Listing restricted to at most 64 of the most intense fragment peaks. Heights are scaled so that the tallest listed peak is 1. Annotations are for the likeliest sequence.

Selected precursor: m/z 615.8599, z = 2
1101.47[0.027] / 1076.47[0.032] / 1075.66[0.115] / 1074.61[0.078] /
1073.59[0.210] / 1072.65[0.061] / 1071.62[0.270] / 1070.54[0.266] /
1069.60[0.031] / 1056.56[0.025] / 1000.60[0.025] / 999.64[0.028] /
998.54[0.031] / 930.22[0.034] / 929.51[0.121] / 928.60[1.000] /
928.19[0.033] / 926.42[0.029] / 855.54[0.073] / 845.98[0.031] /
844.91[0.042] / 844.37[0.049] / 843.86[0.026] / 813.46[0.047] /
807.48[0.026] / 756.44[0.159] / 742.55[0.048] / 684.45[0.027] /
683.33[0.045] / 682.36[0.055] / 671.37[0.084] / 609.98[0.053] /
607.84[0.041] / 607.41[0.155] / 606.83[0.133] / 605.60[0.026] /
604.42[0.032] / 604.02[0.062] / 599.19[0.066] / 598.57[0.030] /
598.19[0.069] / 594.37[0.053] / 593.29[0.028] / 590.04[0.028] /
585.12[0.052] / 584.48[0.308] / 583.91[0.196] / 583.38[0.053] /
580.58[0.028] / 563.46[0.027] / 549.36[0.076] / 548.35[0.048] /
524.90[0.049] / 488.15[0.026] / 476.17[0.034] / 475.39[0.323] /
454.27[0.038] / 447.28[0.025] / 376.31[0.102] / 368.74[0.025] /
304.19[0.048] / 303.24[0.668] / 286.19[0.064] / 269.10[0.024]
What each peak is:
mz,ion
303.24,y_2 +QR
756.44,y_7
855.54,y_8 +V
376.31,b_1 +[+304.2071]-A
475.39,b_2 +V
671.37,b_4 +PV
742.55,b_5 +A
928.60,b_7 +AD
1056.56,b_8 +Q
286.19,y_2-NH3
447.28,a_2
606.83,parent-H2O^2
929.51,b_7+i
Best hit: [+304.2071]-AVPVAADQR
Match confidence: 98%
Not ruled out: none
PTMs: a TMTpro tag on the N-terminus
Molecular formula: C47[13C]7H92N14[15N]2O16
Calculated mass: 1229.7053 Da
Precursor mass error: -0.0 ppm
Intensity explained: 46%
Backbone bonds with an ion: 6 of 8
From protein: Tenascin-X (TNXB, P22105)
Residues the ladder does not order: P3-V4, A6-D7

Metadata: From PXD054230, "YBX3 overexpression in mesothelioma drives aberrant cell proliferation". The sample material stems from Homo sapiens. Sample conditions: material: cultured cells; extract: OOPS interface (RNA-bound proteins); mixed conditions: mesothelioma patient-derived cell lines 7T, 8T, 13T and healthy primary control cells. For digestion, trypsin was used. Measured on Orbitrap Fusion Lumos (CID). Fragment m/z values are accurate only to about 0.5.